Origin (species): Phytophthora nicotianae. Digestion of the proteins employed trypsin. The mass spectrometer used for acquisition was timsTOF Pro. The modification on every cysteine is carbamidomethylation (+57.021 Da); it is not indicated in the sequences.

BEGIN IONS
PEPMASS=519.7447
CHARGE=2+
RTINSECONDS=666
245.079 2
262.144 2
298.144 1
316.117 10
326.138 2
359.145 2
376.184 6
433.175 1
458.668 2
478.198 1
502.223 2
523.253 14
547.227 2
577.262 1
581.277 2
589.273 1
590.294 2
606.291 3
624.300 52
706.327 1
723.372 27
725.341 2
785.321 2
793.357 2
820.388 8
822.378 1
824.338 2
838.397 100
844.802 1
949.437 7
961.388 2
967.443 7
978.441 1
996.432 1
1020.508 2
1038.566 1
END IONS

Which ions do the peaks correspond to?
262.144 = y2 +DK, 376.184 = y3 +N, 523.253 = y4 +F, 624.300 = y5 +T, 723.372 = y6 +V, 838.397 = y7 +D, 967.443 = y8 +E, 316.117 = b3 +AED, 606.291 = y5-H2O, 820.388 = y7-H2O, 949.437 = y8-H2O, 245.079 = int(ED), 478.198 = int(TFND)

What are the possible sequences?
* AEDVTFNDK: 0.99

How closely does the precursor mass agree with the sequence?
That is an error of +8.0 ppm, since the calculated m/z is 519.7406.